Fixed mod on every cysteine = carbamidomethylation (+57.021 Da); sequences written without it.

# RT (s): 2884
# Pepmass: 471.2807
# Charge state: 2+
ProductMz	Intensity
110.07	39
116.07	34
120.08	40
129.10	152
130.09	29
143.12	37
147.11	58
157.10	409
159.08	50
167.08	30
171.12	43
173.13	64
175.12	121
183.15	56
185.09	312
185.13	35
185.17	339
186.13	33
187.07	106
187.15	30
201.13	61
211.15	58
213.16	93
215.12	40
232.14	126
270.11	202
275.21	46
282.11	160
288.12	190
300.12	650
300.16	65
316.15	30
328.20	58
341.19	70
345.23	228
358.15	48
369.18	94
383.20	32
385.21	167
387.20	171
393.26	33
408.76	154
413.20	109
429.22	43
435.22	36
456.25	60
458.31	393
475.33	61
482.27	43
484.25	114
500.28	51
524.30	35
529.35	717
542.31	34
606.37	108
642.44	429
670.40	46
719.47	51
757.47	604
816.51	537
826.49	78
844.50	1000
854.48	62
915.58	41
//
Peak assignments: 175.12 (y1 +R), 232.14 (y2 +G), 345.23 (y3 +I), 458.31 (y4 +I), 529.35 (y5 +A), 642.44 (y6 +L), 757.47 (y7 +D), 844.50 (y8 +S), 185.09 (b2 +PS), 300.12 (b3 +D), 413.20 (b4 +L), 484.25 (b5 +A), 215.12 (y2-17), 328.20 (y3-17), 826.49 (y8-18), 167.08 (b2-18), 282.11 (b3-18), 157.10 (a2), 385.21 (a4), 456.25 (a5), 143.12 (internal-IG-28), 171.12 (internal-IG), 185.13 (internal-LA), 300.16 (internal-DLA), 316.15 (internal-SDL), 387.20 (internal-SDLA)
Candidate peptides:
  PSDLAIIGR (0.99)
Modified residues: none
Molecular formula: C41H72N12O13
Theoretical neutral mass: 940.5342 Da
Mass error: +13.4 ppm
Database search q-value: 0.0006
Cleavage: one end was not made by the enzyme

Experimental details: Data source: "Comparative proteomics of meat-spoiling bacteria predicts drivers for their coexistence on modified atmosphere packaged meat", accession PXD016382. Sample details: material: bacterial cells; medium: meat simulation medium; time: exponential growth phase. Proteins were digested with trypsin. Data were collected with HCD fragmentation on Q Exactive HF-X.